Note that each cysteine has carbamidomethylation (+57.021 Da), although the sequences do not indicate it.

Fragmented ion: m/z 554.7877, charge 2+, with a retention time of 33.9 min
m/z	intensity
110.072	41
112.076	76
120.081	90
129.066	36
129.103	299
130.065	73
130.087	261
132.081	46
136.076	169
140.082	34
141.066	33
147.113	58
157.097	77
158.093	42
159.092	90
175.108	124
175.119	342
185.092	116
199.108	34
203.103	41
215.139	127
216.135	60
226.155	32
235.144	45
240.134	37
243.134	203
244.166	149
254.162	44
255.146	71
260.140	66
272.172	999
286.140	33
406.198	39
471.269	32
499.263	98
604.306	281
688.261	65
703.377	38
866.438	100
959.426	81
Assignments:
y1 175.12
y6 604.31
y7 703.38
y8 866.44
b2 243.13
b3 406.20
y1-NH3 158.09
a2 215.14
imm Y 136.08
Top candidate: LEYVPSSASR, very likely, 90%
Mods: none | Elemental formula: C48H77N13O17 | Calculated mass: 1107.5560 Da | Mass error: +4.3 ppm | Intensity explained: 29% | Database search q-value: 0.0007

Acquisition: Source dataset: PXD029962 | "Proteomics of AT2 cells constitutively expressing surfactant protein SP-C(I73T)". The origin of the sample is Mus musculus. Conditions of this sample: strain: C57BL/6J; material: isolated lung alveolar type 2 cells; genotype: wild type (WT/CreERT). The protease here was trypsin. Fragmentation was carried out by HCD, with Q Exactive HF as the instrument.